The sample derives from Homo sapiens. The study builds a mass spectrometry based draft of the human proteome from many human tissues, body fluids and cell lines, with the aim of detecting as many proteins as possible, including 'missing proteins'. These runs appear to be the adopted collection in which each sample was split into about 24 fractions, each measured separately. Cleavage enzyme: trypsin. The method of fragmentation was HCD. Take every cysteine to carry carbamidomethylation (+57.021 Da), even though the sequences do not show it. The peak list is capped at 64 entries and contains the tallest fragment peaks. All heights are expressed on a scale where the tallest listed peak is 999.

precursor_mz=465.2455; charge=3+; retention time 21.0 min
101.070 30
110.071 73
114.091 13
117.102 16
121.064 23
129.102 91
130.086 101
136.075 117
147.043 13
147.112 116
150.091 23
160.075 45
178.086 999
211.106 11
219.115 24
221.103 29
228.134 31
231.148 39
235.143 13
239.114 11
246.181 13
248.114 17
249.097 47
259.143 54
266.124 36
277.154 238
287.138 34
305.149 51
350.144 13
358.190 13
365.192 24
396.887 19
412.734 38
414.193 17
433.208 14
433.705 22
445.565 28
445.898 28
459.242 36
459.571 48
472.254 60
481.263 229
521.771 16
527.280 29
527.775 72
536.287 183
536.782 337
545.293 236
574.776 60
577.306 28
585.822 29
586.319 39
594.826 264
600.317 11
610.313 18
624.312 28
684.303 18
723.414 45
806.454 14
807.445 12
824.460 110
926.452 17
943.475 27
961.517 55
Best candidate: [+42.0106]-YVQHTYRTGVK, confident
Calculated monoisotopic mass: 1392.7150 Da; Precursor mass error: -0.2 ppm; Intensity explained: 84%; Bond coverage: 7 of 10; Protein match: Rho GDP-dissociation inhibitor 2 (ARHGDIB, P52566); Position in protein: 125-135; Organism: Homo sapiens; Precursor neutral mass: 1392.715 Da; Residues the ladder does not order: Y6-G9
What each peak is: 147.112 (y1 +K), 246.181 (y2 +V), 723.414 (y6), 824.460 (y7 +T), 412.734 (y7++), 961.517 (y8 +H), 481.263 (y8++), 545.293 (y9++ +Q), 594.826 (y10++ +V), 396.887 (y10+++), 305.149 (b2 +[+42.0106]-YV), 433.208 (b3 +Q), 574.776 (b9++), 624.312 (b10++ +V), 129.102 (y1-H2O), 130.086 (y1-NH3), 806.454 (y7-H2O), 472.254 (y8-H2O++), 536.287 (y9-H2O++), 536.782 (y9-NH3++), 585.822 (y10-H2O++), 287.138 (b2-H2O), 178.086 (a1), 277.154 (a2), 459.242 (precursor-H2O+++), 459.571 (precursor-NH3+++), 221.103 (HT-H2O internal), 228.134 (VQ internal), 239.114 (HT internal), 266.124 (QH internal), 365.192 (VQH internal), 101.070 (immonium Q), 110.071 (immonium H), 136.075 (immonium Y), 586.319 (y10-H2O++ M+1)